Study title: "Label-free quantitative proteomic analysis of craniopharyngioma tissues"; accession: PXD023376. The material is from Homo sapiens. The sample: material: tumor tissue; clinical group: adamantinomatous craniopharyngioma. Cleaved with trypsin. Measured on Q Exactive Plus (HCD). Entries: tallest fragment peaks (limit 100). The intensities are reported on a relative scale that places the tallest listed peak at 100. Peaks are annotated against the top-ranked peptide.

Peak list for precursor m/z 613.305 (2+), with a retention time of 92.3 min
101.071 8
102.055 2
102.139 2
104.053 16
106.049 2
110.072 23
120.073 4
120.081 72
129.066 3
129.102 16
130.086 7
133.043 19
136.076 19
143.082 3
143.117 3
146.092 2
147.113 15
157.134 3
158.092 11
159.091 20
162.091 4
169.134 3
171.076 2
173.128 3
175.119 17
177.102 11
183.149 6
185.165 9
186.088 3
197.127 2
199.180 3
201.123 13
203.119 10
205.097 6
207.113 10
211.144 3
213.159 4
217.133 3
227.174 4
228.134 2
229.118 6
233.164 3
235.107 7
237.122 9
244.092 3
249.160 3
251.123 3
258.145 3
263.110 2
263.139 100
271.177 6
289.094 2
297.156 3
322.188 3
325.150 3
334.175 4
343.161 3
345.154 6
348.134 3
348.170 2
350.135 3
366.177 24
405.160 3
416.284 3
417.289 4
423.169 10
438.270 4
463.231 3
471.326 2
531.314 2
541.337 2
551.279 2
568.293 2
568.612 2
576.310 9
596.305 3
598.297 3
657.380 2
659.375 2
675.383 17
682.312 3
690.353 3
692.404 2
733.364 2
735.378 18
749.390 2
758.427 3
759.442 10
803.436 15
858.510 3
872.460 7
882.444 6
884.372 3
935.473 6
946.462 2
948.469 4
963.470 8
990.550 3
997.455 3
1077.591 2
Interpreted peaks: y2 = 263.139, y3 = 423.169, b2 = 229.118, b3 = 366.177, b4 = 463.231, b5 = 576.310, b6 = 675.383, b7 = 803.436, b8 = 963.470, y3-H2O = 405.160, b3-H2O = 348.170, b6-H2O = 657.380, a1 = 102.055, a2 = 201.123, a8 = 935.473, internal-PL-CO = 183.149, internal-LV-CO = 185.165, internal-PL = 211.144, internal-LV = 213.159, internal-VQ = 228.134, internal-QC[+57.0215] = 289.094, internal-PLVQ = 438.270, internal-PLVQC[+57.0215] = 598.297, immonium Q = 101.071, immonium H = 110.072, immonium F = 120.081, immonium C(cam) = 133.043
Peptide call: EVHPLVQC[+57.0215]PF
Certainty: 99%
Calculated monoisotopic mass: 1224.5961 Da
Explained intensity: 50%
Protein: Ectonucleotide pyrophosphatase/phosphodiesterase family member 1 (ENPP1, P22413)
Residues: 607-616
Protein's organism: Homo sapiens
Cleavage: one end was not made by the enzyme